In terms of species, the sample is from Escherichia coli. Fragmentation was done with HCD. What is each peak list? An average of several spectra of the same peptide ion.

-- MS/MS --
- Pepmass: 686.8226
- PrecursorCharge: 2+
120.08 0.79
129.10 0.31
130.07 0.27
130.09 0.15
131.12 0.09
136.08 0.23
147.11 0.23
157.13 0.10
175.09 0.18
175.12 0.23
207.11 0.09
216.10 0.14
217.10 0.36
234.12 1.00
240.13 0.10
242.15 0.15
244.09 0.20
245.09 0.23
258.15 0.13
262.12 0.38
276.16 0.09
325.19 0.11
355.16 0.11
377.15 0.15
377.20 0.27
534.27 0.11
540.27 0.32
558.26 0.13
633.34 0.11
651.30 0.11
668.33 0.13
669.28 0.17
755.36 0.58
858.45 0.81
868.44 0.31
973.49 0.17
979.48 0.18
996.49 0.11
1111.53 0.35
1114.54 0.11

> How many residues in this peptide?
11 residues long.

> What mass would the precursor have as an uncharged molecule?
It is 1371.631 Da, since (m/z − 1.00728) × 2 gives that value.

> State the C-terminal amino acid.
It is lysine (K).

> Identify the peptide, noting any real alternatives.
NFDQLSQYTEK (confident)

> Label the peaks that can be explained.
120.08 = imm. F, 129.10 = y_1-H2O+, 130.09 = y_1-NH3+, 136.08 = imm. Y, 147.11 = y_1+, 216.10 = int. SQ, 234.12 = a_2+, 242.15 = int. QL, 244.09 = int. DQ, 245.09 = b_2-NH3+, 258.15 = y_2-H2O+, 262.12 = b_2+, 276.16 = y_2+, 377.15 = b_3+, 377.20 = y_3+, 540.27 = y_4+, 651.30 = y_5-NH3+, 668.33 = y_5+, 755.36 = y_6+, 868.44 = y_7+, 979.48 = y_8-NH3+, 996.49 = y_8+, 1111.53 = y_9+